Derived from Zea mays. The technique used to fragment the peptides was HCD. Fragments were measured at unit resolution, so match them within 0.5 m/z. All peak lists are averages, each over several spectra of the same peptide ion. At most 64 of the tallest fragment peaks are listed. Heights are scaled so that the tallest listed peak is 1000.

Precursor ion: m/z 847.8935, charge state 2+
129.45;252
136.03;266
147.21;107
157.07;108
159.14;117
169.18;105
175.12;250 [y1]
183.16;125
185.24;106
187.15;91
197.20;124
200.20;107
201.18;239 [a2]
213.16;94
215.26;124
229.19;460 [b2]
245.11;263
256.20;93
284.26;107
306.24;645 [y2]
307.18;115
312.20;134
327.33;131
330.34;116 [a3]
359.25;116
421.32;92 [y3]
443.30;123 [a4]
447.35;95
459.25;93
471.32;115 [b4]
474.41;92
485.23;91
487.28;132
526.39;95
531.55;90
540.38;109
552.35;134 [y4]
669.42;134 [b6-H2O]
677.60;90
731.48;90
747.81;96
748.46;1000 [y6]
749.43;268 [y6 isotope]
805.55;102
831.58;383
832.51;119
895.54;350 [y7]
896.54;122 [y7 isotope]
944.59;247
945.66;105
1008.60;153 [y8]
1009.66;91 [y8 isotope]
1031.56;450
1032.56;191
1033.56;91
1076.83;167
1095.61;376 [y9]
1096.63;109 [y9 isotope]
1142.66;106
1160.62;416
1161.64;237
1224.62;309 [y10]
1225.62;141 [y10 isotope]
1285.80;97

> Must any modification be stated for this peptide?
Yes, as follows: oxidation on M8.

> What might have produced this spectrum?
1. IDEIESLM[+15.9949]PVMDMR (prob. 0.99)

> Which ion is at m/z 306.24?
The identity of the m/z 306.24 peak is y2: the last 2 residues (MR), charge 1+.